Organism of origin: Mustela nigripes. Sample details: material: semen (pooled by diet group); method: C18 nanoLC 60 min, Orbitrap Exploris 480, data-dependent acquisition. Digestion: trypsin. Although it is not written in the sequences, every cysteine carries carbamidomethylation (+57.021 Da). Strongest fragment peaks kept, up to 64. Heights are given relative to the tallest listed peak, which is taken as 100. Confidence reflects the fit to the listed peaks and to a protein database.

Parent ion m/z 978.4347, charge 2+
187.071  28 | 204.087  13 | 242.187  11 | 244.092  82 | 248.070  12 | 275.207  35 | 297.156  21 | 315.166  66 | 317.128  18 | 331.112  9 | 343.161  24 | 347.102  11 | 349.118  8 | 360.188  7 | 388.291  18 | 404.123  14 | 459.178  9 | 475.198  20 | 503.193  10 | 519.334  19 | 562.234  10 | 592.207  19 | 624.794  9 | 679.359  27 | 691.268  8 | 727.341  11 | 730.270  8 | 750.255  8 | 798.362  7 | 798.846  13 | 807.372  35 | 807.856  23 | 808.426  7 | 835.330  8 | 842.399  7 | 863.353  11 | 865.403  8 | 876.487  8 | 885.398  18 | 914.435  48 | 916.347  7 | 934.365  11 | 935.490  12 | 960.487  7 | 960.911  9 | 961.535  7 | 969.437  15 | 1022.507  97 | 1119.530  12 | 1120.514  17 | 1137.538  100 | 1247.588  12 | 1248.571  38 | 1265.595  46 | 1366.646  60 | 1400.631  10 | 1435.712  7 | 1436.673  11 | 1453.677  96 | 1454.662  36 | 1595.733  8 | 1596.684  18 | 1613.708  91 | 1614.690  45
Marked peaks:
275.207	y2
388.291	y3
519.334	y4
679.359	y5
935.490	y7
1022.507	y8
1137.538	y9
1265.595	y10
1366.646	y11
1453.677	y12
727.341	y12²⁺
1613.708	y13
885.398	y15²⁺
187.071	b2
244.092	b3
343.161	b4
503.193	b5
691.268	b7
934.365	b9
1119.530	y9-H2O
1120.514	y9-NH3
1247.588	y10-H2O
1248.571	y10-NH3
624.794	y10-NH3²⁺
1596.684	y13-NH3
798.362	y13-H2O²⁺
798.846	y13-NH3²⁺
916.347	b9-H2O
315.166	a4
475.198	a5
969.437	p-H2O²⁺
242.187	LK internal
248.070	CS internal
317.128	GVC internal
349.118	CST internal
Candidates:
1) GEGVCSTQN[Deamidated]SQQCMLKK - 0.99
Modified residues: deamidation on N9 | Explained intensity: 72% | Bond coverage: 13 of 16 | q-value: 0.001 | Neutral mass: 1954.855 Da | Residues whose order the peaks leave open: G1-E2